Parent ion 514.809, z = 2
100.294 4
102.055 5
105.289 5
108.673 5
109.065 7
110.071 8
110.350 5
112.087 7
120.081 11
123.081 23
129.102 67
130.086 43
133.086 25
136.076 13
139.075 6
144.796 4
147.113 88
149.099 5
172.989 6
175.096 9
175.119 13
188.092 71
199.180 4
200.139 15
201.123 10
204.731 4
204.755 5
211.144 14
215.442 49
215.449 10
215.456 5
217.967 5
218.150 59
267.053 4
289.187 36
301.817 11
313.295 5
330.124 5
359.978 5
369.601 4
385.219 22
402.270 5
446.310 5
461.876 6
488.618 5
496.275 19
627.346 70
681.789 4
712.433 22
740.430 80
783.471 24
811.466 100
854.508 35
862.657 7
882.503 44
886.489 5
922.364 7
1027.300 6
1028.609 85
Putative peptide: RIDELLAAK
Match confidence: 0.99
Next best: nothing close
Theoretical neutral mass: 1027.6026 Da
Intensity explained: 66%
Bond coverage: 5 of 8
Protein match: Ribosome-recycling factor (frr, P74456)
Peaks accounted for: b(7)+ (811.466); y(1)+ (147.113); precursor+ (1028.609); b(6)+ (740.430); b(5)+ (627.346); y(1)-H2O+ (129.102); y(2)+ (218.150); b(8)+ (882.503); y(1)-NH3+ (130.086); y(3)+ (289.187); a(8)+ (854.508); a(7)+ (783.471); b(3)+ (385.219); a(6)+ (712.433); y(2)-H2O+ (200.139); y(2)-NH3+ (201.123); imm. R-NH3 (112.087); imm. E (102.055); y(4)+ (402.270)

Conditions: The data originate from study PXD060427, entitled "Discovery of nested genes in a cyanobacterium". The material is from Synechocystis sp. PCC 6803. Conditions of this sample: strain: PCC 6803; material: cells; genotype: wild type with plasmid pVZ322S expressing Slr1079-3xFLAG; treatment: bait: Slr1079-3xFLAG; time: 24 h after rhamnose induction; medium: CD medium (high-density cultivation); extract: anti-FLAG co-immunoprecipitation eluate. Proteolysis: trypsin. The spectra were recorded on Q Exactive HF. Note that fragments of known charge are reported as if singly charged.